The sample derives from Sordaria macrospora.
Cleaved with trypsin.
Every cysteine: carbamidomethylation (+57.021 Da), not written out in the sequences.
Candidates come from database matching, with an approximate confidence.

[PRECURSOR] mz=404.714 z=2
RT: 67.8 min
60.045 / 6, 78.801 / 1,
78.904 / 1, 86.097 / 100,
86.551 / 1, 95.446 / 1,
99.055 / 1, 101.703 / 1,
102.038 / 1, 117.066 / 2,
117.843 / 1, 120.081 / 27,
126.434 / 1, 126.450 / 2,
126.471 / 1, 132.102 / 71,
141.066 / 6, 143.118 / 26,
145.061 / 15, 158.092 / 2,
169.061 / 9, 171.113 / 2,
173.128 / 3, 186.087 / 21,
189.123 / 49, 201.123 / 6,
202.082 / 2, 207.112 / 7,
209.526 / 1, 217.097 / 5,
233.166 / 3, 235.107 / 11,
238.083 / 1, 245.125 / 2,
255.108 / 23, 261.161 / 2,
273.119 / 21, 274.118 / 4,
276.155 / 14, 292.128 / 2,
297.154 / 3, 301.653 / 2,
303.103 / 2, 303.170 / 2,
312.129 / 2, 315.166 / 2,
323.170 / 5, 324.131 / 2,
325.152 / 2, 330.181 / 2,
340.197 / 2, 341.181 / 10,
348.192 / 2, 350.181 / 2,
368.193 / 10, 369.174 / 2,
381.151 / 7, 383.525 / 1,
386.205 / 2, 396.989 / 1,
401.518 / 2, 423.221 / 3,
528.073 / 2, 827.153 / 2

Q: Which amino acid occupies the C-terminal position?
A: Leucine or isoleucine, symbol L/I.

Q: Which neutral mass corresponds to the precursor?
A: 807.413 Da; that is (m/z − 1.00728) times 2.

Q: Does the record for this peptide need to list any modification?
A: Nope.

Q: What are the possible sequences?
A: {"ANSLFSGL": 0.99}

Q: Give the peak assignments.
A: [(86.097, "imm(L/I)"), (132.102, "y1"), (189.123, "y2"), (120.081, "imm(F)"), (255.108, "b3-H2O"), (186.087, "b2"), (273.119, "b3"), (145.061, "SG internal"), (276.155, "y3"), (235.107, "FS internal"), (368.193, "b4-H2O"), (169.061, "b2-NH3"), (207.112, "FS-CO internal"), (201.123, "SL internal"), (60.045, "imm(S)"), (217.097, "FS-H2O internal"), (274.118, "FSG-H2O internal"), (423.221, "y4"), (173.128, "SL-CO internal"), (297.154, "NSL-H2O internal"), (233.166, "LF-CO internal"), (386.205, "b4"), (348.192, "SLF internal"), (315.166, "NSL internal"), (292.128, "FSG internal"), (171.113, "y2-H2O"), (261.161, "LF internal"), (369.174, "b4-NH3"), (117.066, "SG-CO internal"), (330.181, "SLF-H2O internal"), (245.125, "a3"), (158.092, "a2"), (202.082, "NS internal")]

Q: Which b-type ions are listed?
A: b2, b3 and b4.

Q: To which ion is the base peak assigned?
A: It is imm(L/I) at m/z 86.097: the immonium ion of leucine or isoleucine.

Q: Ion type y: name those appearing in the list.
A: y1, y2, y3 and y4.